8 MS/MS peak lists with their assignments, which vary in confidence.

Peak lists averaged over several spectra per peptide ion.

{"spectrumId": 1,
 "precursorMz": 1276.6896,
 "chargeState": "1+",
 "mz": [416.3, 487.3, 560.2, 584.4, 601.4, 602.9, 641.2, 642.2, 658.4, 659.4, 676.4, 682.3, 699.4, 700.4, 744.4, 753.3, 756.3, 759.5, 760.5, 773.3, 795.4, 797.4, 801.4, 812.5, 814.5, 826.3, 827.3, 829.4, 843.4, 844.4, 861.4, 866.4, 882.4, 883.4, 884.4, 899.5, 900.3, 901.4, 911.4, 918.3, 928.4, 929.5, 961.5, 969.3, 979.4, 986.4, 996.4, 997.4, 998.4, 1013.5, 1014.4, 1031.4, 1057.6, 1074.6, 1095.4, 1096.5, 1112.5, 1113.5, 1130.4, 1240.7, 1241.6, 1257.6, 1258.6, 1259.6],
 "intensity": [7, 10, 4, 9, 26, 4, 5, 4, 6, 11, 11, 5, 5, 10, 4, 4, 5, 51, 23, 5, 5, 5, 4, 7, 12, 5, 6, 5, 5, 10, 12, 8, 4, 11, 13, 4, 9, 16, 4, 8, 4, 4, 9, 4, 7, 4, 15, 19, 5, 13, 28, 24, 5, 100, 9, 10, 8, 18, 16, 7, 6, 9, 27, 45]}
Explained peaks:
487.3  y5
601.4  y6 +N
700.4  y7 +V
814.5  y8 +N
961.5  y9 +F
1074.6  y10 +L
676.4  b6
861.4  b8 +NA
1031.4  b10 +GI
843.4  b8-H2O
900.3  b9-H2O
1013.5  b10-H2O
1112.5  b11-H2O
1258.6  parent-H2O
1259.6  parent-NH3
First choice: SDLFNVNAGIVK
Match confidence: almost certain

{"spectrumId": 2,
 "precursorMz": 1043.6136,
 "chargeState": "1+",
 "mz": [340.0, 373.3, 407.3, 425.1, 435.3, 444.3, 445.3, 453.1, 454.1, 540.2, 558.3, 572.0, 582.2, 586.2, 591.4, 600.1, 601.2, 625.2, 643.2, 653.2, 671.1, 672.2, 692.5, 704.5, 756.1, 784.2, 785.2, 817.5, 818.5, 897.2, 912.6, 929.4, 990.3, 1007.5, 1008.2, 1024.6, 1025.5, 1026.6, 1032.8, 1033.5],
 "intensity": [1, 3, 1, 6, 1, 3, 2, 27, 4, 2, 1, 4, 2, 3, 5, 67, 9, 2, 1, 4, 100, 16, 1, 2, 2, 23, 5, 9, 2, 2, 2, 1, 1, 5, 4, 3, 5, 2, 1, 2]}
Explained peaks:
444.3  y4
817.5  y7 +IIF
453.1  b4
600.1  b5 +F
671.1  b6 +A
784.2  b7 +I
653.2  b6-H2O
454.1  b4 isotope
601.2  b5 isotope
672.2  b6 isotope
785.2  b7 isotope
818.5  y7 isotope
First choice: Q[-17.0265]DIIFAILK
Match confidence: almost certain

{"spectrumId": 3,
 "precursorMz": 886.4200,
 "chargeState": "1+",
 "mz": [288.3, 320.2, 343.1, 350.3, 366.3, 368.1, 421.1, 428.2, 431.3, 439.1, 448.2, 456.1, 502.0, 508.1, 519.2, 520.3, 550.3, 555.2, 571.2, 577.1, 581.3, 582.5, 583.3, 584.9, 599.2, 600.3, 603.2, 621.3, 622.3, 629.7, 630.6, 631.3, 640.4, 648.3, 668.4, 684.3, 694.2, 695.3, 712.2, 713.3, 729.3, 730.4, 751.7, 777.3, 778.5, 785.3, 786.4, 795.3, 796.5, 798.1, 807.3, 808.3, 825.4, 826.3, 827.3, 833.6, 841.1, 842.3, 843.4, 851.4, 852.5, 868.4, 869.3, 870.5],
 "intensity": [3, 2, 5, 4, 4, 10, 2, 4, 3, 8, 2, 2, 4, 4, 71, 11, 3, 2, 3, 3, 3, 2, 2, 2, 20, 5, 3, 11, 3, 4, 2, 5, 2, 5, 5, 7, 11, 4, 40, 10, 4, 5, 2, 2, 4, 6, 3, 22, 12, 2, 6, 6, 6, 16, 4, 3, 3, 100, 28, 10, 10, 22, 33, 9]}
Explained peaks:
519.2  y4
368.1  b3 +THE
599.2  b5 +AC[+57.0215]
712.2  b6 +I
694.2  b6-H2O
868.4  parent-H2O
869.3  parent-NH3
520.3  y4 isotope
600.3  b5 isotope
695.3  b6-H2O isotope
713.3  b6 isotope
First choice: THEAC[+57.0215]IR
Match confidence: almost certain

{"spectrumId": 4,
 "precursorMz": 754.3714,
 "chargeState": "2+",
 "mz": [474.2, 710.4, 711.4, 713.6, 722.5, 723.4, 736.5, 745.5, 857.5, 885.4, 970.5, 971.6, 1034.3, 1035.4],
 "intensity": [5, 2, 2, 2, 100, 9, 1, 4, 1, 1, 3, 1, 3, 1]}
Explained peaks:
722.5  y6
1034.3  y9 +LQA
885.4  b8
745.5  parent-H2O^2+
723.4  y6 isotope
1035.4  y9 isotope
First choice: SRDDLQAVMAM[+15.9949]VR
Match confidence: about even
Other candidates: SRDDLQAVM[+15.9949]AMVR (about even)

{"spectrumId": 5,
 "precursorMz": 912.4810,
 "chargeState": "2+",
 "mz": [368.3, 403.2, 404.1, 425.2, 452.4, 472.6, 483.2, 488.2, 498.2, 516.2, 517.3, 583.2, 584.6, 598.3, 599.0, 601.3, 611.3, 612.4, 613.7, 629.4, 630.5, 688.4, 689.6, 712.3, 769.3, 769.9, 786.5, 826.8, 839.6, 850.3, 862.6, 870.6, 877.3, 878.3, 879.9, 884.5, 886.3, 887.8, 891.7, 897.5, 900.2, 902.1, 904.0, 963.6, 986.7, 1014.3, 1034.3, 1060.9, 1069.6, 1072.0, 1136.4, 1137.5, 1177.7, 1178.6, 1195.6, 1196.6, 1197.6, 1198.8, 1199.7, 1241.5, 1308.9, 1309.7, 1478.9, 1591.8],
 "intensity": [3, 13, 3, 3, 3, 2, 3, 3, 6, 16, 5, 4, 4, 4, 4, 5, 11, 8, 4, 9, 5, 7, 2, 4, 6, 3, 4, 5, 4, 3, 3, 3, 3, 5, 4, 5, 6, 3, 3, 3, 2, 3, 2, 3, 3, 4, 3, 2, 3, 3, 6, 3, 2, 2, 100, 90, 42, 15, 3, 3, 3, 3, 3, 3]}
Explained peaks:
688.4  y6
1195.6  y10
598.3  y10^2+
403.2  b3 +TWD
516.2  b4 +L
629.4  b5 +I
1136.4  b9
1177.7  y10-H2O
498.2  b4-H2O
611.3  b5-H2O
488.2  a4
601.3  a5
404.1  b3 isotope
517.3  b4 isotope
630.5  b5 isotope
689.6  y6 isotope
1137.5  b9 isotope
1196.6  y10 isotope
First choice: TWDLIPLC[+57.0215]HPLMLSK
Match confidence: highly likely

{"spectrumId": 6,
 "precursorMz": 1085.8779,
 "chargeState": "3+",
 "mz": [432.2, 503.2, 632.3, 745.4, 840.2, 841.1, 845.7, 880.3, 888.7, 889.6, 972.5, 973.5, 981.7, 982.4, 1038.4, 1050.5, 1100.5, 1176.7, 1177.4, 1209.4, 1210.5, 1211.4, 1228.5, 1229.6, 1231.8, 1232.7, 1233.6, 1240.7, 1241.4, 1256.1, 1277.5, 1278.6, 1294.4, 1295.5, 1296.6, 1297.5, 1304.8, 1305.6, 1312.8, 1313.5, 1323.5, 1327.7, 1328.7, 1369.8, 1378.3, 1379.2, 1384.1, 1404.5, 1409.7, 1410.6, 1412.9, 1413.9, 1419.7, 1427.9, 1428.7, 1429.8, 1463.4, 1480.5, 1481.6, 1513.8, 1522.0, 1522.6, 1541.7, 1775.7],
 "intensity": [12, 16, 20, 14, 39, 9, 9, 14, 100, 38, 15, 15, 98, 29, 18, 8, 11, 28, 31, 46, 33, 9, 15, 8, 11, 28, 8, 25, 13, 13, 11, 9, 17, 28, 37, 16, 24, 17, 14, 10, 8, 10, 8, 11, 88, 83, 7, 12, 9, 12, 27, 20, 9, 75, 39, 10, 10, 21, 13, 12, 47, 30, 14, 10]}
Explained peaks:
432.2  y3 +PC[+57.0215]R
503.2  y4 +A
632.3  y5 +E
745.4  y6 +I
972.5  y8 +NL
1100.5  y9 +Q
1228.5  y10 +Q
1327.7  y11 +V
1541.7  y13 +LT
840.2  y14^2+ +H
888.7  y15^2+ +P
981.7  y16^2+ +W
1038.4  y17^2+ +L
1176.7  y19^2+ +YN
1240.7  y20^2+ +Q
1304.8  y21^2+ +Q
1378.3  y22^2+ +F
1427.9  y23^2+ +V
1522.0  y25^2+ +GM
1480.5  b12
1256.1  b21^2+
1312.8  b22^2+ +I
1412.9  b24^2+ +EA
1410.6  y12-H2O
1231.8  y20-H2O^2+
1050.5  b9-NH3
1277.5  b11-NH3
1229.6  y10 isotope
1278.6  b11-NH3 isotope
1328.7  y11 isotope
1481.6  b12 isotope
First choice: NVGMVFQQYNLWPHLTVQQNLIEAPC[+57.0215]R
Match confidence: almost certain

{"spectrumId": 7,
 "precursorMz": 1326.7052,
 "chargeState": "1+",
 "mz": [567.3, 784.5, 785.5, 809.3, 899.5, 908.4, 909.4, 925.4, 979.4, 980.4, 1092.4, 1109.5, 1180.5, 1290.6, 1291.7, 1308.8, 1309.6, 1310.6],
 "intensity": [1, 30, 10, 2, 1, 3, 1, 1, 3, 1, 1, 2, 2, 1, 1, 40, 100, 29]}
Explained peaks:
784.5  y7
908.4  b8-NH3
979.4  b9-NH3
1308.8  parent-H2O
1309.6  parent-NH3
785.5  y7 isotope
909.4  b8-NH3 isotope
980.4  b9-NH3 isotope
First choice: QLGEDPWVAIAK
Match confidence: highly likely

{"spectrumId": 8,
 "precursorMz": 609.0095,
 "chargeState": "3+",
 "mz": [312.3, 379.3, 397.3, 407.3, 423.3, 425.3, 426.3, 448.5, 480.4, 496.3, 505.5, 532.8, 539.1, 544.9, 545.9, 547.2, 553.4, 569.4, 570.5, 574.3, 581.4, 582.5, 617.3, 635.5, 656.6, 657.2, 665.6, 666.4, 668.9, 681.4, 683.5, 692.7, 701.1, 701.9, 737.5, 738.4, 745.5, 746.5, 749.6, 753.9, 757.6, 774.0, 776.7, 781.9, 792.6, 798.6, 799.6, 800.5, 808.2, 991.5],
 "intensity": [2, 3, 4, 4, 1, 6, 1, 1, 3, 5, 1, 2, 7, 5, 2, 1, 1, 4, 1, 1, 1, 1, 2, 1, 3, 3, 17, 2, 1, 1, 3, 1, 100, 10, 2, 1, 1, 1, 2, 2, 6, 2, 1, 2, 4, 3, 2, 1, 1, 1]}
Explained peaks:
617.3  y5
480.4  y8^2+ +DVK
544.9  y9^2+ +E
665.6  y11^2+ +QL
701.1  y12^2+ +A
425.3  b4
496.3  b5 +A
656.6  y11-H2O^2+
397.3  a4
426.3  b4 isotope
First choice: Q[-17.0265]VTIAQLEDVKPLLM[+15.9949]K
Match confidence: almost certain

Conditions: The sample comes from Escherichia coli. Fragmentation: CID. Fragment m/z values are accurate only to about 0.5.